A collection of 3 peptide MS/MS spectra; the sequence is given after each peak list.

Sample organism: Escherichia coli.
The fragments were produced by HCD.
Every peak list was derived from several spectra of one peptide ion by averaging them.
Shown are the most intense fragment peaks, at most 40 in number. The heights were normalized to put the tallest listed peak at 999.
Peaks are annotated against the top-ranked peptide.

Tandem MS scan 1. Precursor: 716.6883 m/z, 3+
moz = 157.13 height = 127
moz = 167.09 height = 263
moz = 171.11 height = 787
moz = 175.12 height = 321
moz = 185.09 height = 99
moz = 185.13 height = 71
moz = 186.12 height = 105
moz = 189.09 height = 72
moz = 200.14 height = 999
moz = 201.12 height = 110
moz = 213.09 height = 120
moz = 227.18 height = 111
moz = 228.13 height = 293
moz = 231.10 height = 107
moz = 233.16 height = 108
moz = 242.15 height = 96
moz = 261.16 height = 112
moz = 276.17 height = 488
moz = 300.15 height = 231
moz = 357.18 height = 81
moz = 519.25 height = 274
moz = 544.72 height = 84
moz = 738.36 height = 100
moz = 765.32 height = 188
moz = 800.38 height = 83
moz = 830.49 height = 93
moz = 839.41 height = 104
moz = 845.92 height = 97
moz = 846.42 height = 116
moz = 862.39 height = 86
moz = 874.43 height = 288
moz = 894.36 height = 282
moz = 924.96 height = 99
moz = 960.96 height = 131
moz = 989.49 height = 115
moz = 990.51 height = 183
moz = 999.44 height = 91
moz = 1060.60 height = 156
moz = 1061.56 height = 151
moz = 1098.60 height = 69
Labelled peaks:
* 175.12 = y1 +R
* 276.17 = y2 +T
* 519.25 = y4 +NE
* 765.32 = y6 +MD
* 894.36 = y7 +E
* 544.72 = y8++ +H[Carbamidomethyl]
* 874.43 = y14++
* 924.96 = y15++ +T
* 171.11 = b2 +GL
* 300.15 = b3 +E
* 213.09 = int(ET-H2O)
* 231.10 = int(ET)
First choice: GLETPLRPPVH[Carbamidomethyl]EMDNETR
Confidence in the match: 0.98

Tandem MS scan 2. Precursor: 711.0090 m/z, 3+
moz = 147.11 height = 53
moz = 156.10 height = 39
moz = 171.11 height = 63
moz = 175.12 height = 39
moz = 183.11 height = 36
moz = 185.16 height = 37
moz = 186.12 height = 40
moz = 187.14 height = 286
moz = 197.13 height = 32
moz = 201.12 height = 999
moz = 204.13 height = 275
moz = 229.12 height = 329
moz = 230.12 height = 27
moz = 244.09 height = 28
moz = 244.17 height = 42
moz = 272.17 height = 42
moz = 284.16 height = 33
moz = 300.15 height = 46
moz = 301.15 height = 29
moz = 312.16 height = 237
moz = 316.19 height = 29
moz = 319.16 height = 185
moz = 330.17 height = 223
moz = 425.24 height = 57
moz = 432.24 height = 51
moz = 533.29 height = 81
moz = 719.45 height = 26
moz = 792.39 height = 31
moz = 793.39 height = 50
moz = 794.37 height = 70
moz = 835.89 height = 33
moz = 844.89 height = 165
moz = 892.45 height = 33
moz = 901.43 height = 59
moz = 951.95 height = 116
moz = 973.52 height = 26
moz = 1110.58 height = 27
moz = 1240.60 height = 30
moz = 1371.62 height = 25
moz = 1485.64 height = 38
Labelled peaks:
* 147.11 = y1 +K
* 204.13 = y2 +G
* 319.16 = y3 +D
* 432.24 = y4 +I
* 533.29 = y5 +T
* 973.52 = y8 +H[Carbamidomethyl]FV
* 794.37 = y13++
* 844.89 = y14++ +T
* 901.43 = y15++ +L
* 951.95 = y16++ +T
* 229.12 = b2 +DI
* 330.17 = b3 +T
* 186.12 = y2-H2O
* 301.15 = y3-H2O
* 835.89 = y14-H2O++
* 312.16 = b3-H2O
* 425.24 = b4-H2O
* 201.12 = a2
* 316.19 = int(TLT)
* 230.12 = b2 13C
First choice: DITLTSTC[Carbamidomethyl]EHH[Carbamidomethyl]FVTIDGK
Confidence in the match: 0.90
Other contenders: DITLTSTC[Carbamidomethyl]EH[Carbamidomethyl]HFVTIDGK 0.10
The site of the modification is ambiguous.

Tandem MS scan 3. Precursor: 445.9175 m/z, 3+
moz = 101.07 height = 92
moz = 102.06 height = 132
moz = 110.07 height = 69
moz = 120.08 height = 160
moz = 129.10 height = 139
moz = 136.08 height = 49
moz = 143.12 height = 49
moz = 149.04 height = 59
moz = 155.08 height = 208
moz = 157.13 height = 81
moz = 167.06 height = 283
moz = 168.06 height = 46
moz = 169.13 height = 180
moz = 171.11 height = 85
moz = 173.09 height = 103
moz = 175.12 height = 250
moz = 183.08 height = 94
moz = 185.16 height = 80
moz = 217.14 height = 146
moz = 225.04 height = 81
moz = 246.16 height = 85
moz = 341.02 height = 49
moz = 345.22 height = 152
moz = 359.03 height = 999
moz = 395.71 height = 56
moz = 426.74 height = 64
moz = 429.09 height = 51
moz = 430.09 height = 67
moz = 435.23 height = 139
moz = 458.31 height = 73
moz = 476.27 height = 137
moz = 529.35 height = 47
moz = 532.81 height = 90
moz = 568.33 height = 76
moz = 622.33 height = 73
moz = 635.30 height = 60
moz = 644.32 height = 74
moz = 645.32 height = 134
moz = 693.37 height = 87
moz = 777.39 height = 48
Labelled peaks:
* 175.12 = y1 +R
* 246.16 = y2 +A
* 345.22 = y3 +V
* 458.31 = y4 +L
* 529.35 = y5 +A
* 426.74 = y7++ +H[Carbamidomethyl]E
* 476.27 = y8++ +V
* 532.81 = y9++ +L
* 568.33 = y10++ +A
* 183.08 = b2-H2O
* 102.06 = a1
* 173.09 = a2
* 110.07 = imm H
First choice: EAALVH[Carbamidomethyl]EALVAR
Confidence in the match: 0.85
Other contenders: EAALVHE[Carbamidomethyl]ALVAR 0.15
The site of the modification is ambiguous.